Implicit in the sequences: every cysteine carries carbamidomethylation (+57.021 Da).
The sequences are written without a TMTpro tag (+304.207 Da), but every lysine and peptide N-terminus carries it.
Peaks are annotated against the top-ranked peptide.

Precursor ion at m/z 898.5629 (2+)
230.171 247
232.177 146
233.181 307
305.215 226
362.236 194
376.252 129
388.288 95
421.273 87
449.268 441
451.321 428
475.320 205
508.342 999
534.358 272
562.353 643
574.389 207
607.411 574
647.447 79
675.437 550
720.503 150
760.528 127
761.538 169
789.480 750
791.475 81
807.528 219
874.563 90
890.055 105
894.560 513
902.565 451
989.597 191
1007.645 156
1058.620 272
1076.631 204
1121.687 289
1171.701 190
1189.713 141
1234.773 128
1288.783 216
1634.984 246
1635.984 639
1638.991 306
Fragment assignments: intact tag 305.215 | b1 362.236 | a2 421.273 | b2 449.268 | y1 451.321 | y2 508.342 | a3 534.358 | b3 562.353 | y3 607.411 | a4 647.447 | b4 675.437 | b5 789.480 | y5 807.528 | prec-NH3^2 890.055 | y6 894.560 | b6 902.565 | b7 989.597 | y7 1007.645 | b8-H2O 1058.620 | b8 1076.631 | y8 1121.687 | b9-H2O 1171.701 | b9 1189.713 | y9 1234.773 | b10 1288.783
Interpretation: GSIINISSIVGK [confident, 99%]
Elemental formula: C68[13C]14H144N16[15N]4O23; Theoretical neutral mass: 1795.1064 Da; Precursor error: +2.7 ppm; Intensity explained: 73%

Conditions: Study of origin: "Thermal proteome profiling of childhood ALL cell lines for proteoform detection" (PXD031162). Sampled organism(s): Homo sapiens. Conditions of this sample: material: cells; health: childhood B cell precursor acute lymphoblastic leukemia; extract: soluble protein after heat treatment; fraction: 56. The proteins underwent trypsin digestion. Fragmentation: HCD; instrument: Q Exactive HF.